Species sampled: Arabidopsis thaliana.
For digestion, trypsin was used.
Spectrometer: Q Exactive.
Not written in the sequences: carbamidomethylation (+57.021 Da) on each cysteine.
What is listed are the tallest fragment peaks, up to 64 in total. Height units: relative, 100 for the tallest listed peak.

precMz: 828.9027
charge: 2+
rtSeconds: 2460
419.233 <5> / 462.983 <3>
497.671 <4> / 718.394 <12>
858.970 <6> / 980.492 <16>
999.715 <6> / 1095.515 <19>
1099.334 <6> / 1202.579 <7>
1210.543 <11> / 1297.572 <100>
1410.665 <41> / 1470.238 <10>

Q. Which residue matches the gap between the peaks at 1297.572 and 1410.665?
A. That is a gap of 113.093, so it matches leucine or isoleucine (L/I) (residue mass 113.084).

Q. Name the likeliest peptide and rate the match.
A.
#1 VFISDDFDGELFPR	0.99

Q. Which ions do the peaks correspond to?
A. 718.394 is y6+, 980.492 is y8+, 1095.515 is y9+, 1210.543 is y10+, 1297.572 is y11+, 1410.665 is y12+

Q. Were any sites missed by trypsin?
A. It has none.

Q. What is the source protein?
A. Heat shock protein 90-5, chloroplastic (HSP90-5, Q9SIF2), residues 408 to 421 (other genes whose proteins hold it: 6).

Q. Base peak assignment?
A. The peak at m/z 1297.572 belongs to y11+, i.e. the last 11 residues (SDDFDGELFPR), charge 1+.

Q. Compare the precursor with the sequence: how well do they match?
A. Theoretical m/z = 828.8988, thus error = +4.7 ppm.